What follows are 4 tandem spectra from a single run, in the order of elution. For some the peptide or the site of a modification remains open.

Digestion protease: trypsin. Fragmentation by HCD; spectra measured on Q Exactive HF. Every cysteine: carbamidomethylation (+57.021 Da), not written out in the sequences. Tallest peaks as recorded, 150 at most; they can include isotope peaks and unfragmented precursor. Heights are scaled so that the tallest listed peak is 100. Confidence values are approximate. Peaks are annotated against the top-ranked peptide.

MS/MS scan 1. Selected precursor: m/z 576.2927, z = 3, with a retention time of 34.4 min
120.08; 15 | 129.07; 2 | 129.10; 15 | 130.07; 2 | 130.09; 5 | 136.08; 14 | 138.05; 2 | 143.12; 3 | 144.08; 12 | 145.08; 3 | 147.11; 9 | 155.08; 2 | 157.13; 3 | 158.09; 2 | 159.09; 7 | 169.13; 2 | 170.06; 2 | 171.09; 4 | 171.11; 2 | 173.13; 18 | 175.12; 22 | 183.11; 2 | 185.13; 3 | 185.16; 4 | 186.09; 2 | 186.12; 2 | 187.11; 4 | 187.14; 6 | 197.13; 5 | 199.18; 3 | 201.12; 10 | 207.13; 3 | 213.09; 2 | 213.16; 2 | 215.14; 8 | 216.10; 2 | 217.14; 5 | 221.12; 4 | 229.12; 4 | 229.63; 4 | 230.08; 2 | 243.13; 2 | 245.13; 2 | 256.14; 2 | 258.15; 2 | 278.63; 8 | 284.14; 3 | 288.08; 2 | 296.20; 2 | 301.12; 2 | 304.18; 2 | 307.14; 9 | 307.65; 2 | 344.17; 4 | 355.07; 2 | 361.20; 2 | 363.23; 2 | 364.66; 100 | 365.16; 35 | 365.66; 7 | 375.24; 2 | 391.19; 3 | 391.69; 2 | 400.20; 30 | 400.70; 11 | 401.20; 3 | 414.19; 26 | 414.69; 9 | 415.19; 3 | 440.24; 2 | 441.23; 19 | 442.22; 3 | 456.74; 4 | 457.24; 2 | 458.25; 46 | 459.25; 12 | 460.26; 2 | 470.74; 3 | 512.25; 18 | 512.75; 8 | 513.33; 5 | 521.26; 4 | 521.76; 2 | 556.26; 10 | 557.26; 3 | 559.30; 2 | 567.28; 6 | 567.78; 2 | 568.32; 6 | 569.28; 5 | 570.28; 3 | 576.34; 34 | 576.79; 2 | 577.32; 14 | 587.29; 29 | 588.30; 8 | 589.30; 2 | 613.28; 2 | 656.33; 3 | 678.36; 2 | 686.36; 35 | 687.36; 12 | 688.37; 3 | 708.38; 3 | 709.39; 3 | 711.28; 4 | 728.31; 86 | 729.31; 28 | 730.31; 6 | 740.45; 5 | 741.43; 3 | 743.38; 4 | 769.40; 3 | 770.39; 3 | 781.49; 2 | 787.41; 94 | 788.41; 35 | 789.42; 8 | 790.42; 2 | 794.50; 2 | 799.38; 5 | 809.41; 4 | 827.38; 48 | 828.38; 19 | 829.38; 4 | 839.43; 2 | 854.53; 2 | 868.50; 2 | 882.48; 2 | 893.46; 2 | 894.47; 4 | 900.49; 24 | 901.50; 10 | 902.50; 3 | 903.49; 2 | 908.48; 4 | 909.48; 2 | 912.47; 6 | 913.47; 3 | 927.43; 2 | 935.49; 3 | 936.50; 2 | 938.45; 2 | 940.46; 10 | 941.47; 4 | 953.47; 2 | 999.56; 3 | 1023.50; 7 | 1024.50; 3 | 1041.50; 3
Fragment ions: 175.12 = y1 +R, 361.20 = y2 +W, 458.25 = y3 +P, 229.63 = y3^2+, 587.29 = y4 +E, 686.36 = y5 +V, 787.41 = y6 +T, 900.49 = y7 +I, 999.56 = y8 +V, 304.18 = b2 +RF, 221.12 = b3^2+ +H, 556.26 = b4 +D, 278.63 = b4^2+, 613.28 = b5 +G, 307.14 = b5^2+, 728.31 = b6 +D, 364.66 = b6^2+, 827.38 = b7 +V, 414.19 = b7^2+, 940.46 = b8 +I, 470.74 = b8^2+, 1041.50 = b9 +T, 521.26 = b9^2+, 158.09 = y1-NH3, 344.17 = y2-NH3, 440.24 = y3-H2O, 569.28 = y4-H2O, 769.40 = y6-H2O, 882.48 = y7-H2O, 144.08 = b2-NH3^2+, 711.28 = b6-NH3, 1023.50 = b9-H2O, 512.25 = b9-H2O^2+, 799.38 = a7, 912.47 = a8, 173.13 = int. TV-CO, 183.11 = int. TV-H2O, 185.16 = int. VI-CO, 187.14 = int. IT-CO, 197.13 = int. IT-H2O, 201.12 = int. TV, 213.16 = int. VI, 215.14 = int. IT, 229.12 = int. VE, 288.08 = int. DGD, 120.08 = imm. F, 159.09 = imm. W, 307.65 = b5^2+ iso1, 365.16 = b6^2+ iso1, 365.66 = b6^2+ iso2, 414.69 = b7^2+ iso1, 415.19 = b7^2+ iso2, 459.25 = y3 iso1, 460.26 = y3 iso2, 512.75 = b9-H2O^2+ iso1, 521.76 = b9^2+ iso1, 557.26 = b4 iso1, 570.28 = y4-H2O iso1, 588.30 = y4 iso1, 589.30 = y4 iso2, 687.36 = y5 iso1, 688.37 = y5 iso2, 729.31 = b6 iso1, 730.31 = b6 iso2, 788.41 = y6 iso1, 789.42 = y6 iso2, 790.42 = y6 iso3, 828.38 = b7 iso1, 829.38 = b7 iso2, 901.50 = y7 iso1, 902.50 = y7 iso2, 913.47 = a8 iso1, 941.47 = b8 iso1, 1024.50 = b9-H2O iso1
Best hit: RFHDGDVITVEPWR [0.75]; other [0.25]

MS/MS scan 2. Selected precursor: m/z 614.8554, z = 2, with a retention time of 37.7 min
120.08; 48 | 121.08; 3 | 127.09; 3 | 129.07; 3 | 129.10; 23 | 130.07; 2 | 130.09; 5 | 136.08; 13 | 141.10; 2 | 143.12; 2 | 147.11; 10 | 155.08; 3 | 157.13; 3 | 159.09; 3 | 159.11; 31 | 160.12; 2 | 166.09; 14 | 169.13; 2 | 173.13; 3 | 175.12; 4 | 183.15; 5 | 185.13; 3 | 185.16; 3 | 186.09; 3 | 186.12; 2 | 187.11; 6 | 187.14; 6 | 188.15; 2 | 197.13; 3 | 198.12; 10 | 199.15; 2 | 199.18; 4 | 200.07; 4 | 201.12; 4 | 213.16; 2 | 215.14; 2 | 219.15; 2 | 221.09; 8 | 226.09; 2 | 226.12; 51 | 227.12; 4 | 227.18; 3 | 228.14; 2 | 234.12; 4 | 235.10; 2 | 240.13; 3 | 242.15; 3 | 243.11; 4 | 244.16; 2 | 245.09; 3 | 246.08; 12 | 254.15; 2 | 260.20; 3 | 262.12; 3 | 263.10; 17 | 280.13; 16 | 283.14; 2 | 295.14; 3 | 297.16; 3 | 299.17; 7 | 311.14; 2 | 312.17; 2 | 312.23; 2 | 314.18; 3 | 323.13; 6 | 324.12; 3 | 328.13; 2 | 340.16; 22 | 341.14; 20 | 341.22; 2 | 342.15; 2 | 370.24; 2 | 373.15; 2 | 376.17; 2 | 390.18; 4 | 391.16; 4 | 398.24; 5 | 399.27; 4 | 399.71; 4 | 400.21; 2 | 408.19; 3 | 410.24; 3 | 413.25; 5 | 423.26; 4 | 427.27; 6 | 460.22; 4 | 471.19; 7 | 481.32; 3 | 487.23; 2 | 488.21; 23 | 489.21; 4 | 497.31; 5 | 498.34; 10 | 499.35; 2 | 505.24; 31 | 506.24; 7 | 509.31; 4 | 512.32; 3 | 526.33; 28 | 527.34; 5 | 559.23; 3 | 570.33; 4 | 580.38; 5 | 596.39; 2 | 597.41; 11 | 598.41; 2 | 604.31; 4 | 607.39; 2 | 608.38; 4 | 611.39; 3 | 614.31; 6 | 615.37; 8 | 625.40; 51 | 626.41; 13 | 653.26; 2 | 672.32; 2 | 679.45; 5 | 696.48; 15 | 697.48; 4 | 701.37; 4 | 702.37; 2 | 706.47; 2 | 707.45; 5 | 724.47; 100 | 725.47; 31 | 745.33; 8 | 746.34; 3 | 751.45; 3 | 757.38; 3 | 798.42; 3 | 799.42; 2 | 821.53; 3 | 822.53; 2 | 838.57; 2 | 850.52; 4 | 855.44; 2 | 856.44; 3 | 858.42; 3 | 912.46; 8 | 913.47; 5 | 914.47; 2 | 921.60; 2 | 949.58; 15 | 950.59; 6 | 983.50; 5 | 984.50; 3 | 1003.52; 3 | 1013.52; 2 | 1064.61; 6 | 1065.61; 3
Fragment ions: 166.09 = y1 +F, 280.13 = y2 +N, 408.19 = y3 +Q, 505.24 = y4 +P, 604.31 = y5 +V, 186.12 = b2 +KG, 314.18 = b3 +Q, 427.27 = b4 +L, 526.33 = b5 +V, 625.40 = b6 +V, 724.47 = b7 +V, 821.53 = b8 +P, 949.58 = b9 +Q, 262.12 = y2-H2O, 263.10 = y2-NH3, 390.18 = y3-H2O, 391.16 = y3-NH3, 487.23 = y4-H2O, 488.21 = y4-NH3, 297.16 = b3-NH3, 410.24 = b4-NH3, 509.31 = b5-NH3, 607.39 = b6-H2O, 608.38 = b6-NH3, 707.45 = b7-NH3, 399.27 = a4, 498.34 = a5, 597.41 = a6, 696.48 = a7, 169.13 = int. VP-CO, 185.16 = int. LV-CO, 186.09 = int. GQ, 197.13 = int. VP, 198.12 = int. PQ-CO, 199.15 = int. VV, 213.16 = int. LV, 226.12 = int. PQ, 242.15 = int. QL, 243.11 = int. QN, 299.17 = int. GQL, 312.23 = int. LVV, 340.16 = int. PQN, 341.22 = int. QLV, 398.24 = int. GQLV, 120.08 = imm. F, 121.08 = imm. F iso1, 227.12 = int. PQ iso1, 489.21 = y4-NH3 iso1, 506.24 = y4 iso1, 527.34 = b5 iso1, 598.41 = a6 iso1, 626.41 = b6 iso1, 697.48 = a7 iso1, 725.47 = b7 iso1, 822.53 = b8 iso1, 950.59 = b9 iso1
Best hit: KGQLVVVPQNF [0.99]

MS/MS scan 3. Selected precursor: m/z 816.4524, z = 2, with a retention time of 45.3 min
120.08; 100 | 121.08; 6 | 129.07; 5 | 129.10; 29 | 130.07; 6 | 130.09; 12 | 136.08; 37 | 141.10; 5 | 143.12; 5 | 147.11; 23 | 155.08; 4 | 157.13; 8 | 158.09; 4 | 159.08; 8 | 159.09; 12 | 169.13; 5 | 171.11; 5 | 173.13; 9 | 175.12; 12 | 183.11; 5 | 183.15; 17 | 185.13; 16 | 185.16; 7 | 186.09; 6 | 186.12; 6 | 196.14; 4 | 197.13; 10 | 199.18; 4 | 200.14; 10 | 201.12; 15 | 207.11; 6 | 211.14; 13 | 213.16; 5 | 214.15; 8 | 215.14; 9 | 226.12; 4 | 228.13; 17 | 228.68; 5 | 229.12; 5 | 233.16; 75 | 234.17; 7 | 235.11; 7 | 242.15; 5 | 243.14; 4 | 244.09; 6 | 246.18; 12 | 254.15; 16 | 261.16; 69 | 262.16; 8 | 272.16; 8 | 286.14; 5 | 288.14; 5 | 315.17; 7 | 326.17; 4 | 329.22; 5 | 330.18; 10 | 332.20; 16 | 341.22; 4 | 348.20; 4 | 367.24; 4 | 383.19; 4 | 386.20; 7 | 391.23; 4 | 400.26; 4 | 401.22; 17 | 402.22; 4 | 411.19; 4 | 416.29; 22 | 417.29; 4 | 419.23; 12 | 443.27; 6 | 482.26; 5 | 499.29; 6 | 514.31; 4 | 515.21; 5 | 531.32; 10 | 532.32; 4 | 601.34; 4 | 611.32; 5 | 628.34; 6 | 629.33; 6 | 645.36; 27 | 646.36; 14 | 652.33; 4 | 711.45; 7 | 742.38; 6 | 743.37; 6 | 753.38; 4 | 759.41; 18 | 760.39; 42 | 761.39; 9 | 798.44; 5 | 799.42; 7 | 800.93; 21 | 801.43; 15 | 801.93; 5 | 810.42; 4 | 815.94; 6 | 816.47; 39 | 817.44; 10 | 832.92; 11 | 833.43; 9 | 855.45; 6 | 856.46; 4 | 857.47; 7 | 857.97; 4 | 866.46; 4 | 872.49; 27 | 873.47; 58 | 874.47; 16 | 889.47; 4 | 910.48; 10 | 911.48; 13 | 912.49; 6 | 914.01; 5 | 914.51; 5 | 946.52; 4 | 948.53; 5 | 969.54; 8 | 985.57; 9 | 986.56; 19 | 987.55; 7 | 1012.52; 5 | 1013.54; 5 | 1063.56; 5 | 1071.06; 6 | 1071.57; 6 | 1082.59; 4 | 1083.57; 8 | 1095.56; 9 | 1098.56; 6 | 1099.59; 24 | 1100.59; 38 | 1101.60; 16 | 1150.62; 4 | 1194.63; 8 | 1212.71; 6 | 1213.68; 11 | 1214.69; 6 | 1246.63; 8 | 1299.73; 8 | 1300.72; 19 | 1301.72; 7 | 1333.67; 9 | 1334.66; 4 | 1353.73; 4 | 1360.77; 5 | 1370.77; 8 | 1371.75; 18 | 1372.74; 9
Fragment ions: 147.11 = y1 +K, 246.18 = y2 +V, 416.29 = y4 +GI, 531.32 = y5 +D, 645.36 = y6 +N, 760.39 = y7 +N[+0.9840], 873.47 = y8 +L, 986.56 = y9 +I, 1100.59 = y10 +N, 1213.68 = y11 +L, 1300.72 = y12 +S, 1371.75 = y13 +A, 261.16 = b2 +FL, 332.20 = b3 +A, 419.23 = b4 +S, 129.10 = y1-H2O, 130.09 = y1-NH3, 855.45 = y8-H2O, 1082.59 = y10-H2O, 1353.73 = y13-H2O, 401.22 = b4-H2O, 628.34 = b6-H2O, 629.33 = b6-NH3, 969.54 = b9-H2O, 233.16 = a2, 391.23 = a4, 143.12 = int. GI-CO, 157.13 = int. LA-CO, 159.08 = int. AS, 171.11 = int. GI, 173.13 = int. SL-CO, 183.11 = int. SL-H2O, 185.13 = int. LA, 185.16 = int. IV-CO, 200.14 = int. LN-CO, 201.12 = int. SL, 213.16 = int. IV, 228.13 = int. LN, 229.12 = int. LN[+0.9840], 254.15 = int. LAS-H2O, 272.16 = int. LAS, 286.14 = int. DGI, 315.17 = int. SLN, 386.20 = int. ASLN, 120.08 = imm. F, 121.08 = imm. F iso1, 234.17 = a2 iso1, 262.16 = b2 iso1, 402.22 = b4-H2O iso1, 417.29 = y4 iso1, 532.32 = y5 iso1, 646.36 = y6 iso1, 761.39 = y7 iso1, 856.46 = y8-H2O iso1, 874.47 = y8 iso1, 987.55 = y9 iso1, 1101.60 = y10 iso1, 1214.69 = y11 iso1, 1301.72 = y12 iso1
Best hit: FLASLNILN[+0.9840]NDGIVK [0.95]

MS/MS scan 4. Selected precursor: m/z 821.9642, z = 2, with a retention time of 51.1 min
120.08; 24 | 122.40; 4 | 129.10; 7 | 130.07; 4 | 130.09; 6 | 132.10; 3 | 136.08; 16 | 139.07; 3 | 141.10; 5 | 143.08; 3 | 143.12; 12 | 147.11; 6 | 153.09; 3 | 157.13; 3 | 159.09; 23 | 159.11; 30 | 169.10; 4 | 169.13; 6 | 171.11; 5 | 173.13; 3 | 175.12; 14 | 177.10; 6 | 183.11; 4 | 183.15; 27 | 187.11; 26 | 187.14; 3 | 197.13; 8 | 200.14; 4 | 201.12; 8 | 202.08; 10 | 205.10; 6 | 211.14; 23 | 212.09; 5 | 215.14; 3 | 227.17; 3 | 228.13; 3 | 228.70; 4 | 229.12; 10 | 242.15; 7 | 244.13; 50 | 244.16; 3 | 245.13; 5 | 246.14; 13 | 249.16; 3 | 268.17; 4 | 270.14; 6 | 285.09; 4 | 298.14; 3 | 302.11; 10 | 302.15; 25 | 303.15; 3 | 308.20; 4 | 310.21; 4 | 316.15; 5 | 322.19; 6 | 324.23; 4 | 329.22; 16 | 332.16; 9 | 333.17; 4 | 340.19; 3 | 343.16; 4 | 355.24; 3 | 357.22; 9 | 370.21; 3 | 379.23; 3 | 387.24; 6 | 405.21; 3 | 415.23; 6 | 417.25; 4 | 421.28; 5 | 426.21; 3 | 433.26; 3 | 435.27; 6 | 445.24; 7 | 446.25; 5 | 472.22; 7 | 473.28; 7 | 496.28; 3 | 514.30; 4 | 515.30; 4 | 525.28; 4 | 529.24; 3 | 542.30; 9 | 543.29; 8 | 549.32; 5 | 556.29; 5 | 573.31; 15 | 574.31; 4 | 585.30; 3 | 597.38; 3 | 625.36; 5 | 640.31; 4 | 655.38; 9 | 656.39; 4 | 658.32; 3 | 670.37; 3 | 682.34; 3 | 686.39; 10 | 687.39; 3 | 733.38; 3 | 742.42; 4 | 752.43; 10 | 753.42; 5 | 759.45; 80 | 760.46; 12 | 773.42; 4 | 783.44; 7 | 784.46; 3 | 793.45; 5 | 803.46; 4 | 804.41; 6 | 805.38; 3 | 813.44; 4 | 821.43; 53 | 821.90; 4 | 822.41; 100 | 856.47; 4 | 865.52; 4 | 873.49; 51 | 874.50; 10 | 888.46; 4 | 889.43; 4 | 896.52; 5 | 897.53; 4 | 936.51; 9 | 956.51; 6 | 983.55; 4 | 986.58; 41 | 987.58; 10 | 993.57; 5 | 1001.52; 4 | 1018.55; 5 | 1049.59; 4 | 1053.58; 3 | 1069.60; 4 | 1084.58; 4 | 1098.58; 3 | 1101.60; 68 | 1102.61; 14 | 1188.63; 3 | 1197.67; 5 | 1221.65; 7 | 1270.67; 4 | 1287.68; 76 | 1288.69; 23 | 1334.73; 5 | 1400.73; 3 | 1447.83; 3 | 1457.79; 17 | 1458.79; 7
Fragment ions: 132.10 = y1 +L, 246.14 = y2 +N, 333.17 = y3 +S, 1018.55 = y9, 205.10 = b2 +GF, 302.15 = b3 +P, 415.23 = b4 +L, 625.36 = b6 +PL, 793.45 = b8 +PA, 956.51 = b9 +Y, 1069.60 = b10 +I, 1197.67 = b11 +Q, 228.13 = y2-H2O, 229.12 = y2-NH3, 316.15 = y3-NH3, 670.37 = y6-NH3, 1001.52 = y9-NH3, 177.10 = a2, 387.24 = a4, 597.38 = a6, 813.44 = p-NH3^2+, 120.08 = imm. F, 136.08 = imm. Y, 303.15 = b3 iso1
Best hit: GFPLPLPAYIQLSNL [0.90]